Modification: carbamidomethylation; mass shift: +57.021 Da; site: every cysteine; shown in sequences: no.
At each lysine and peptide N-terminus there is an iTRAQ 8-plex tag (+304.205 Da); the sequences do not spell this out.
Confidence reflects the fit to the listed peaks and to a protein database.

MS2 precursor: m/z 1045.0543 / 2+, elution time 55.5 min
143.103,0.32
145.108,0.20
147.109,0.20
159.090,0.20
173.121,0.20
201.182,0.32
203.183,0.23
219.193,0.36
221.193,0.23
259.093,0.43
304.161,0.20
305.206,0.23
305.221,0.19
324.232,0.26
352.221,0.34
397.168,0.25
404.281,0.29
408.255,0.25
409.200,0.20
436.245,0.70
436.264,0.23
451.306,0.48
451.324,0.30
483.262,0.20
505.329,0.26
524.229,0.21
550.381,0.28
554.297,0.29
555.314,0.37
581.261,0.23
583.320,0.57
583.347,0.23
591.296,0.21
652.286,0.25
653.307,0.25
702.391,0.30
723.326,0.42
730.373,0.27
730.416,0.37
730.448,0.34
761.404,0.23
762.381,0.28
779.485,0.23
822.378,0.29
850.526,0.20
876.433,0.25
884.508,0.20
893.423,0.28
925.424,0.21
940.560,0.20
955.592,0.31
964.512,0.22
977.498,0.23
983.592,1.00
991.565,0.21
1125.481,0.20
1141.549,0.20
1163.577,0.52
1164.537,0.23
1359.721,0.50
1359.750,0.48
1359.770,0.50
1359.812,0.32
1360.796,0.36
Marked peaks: y2 (304.161), a1 (408.255), b1 (436.245), b2 (583.320), a3 (702.391), y12 (1359.770)
Interpretation: MFFPYTQAGLLLVER
ID confidence: 90%
Not ruled out: -
Modified residues: only the fixed ones
Chemical formula: C92[13C]7H153N22[15N]O24S
Backbone bonds with an ion: 4 of 14
Neutral mass: 2088.094 Da
Order not shown by the fragments: P4-V13, E14-R15

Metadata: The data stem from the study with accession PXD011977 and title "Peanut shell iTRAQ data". Derived from Arachis hypogaea. Sample details: run type: fraction series; material: shell; extract: high-pH reversed-phase peptide fraction; itraq channels: mixed treatment conditions. Proteolytic enzyme: trypsin. Mass spectrometer used: TripleTOF 5600.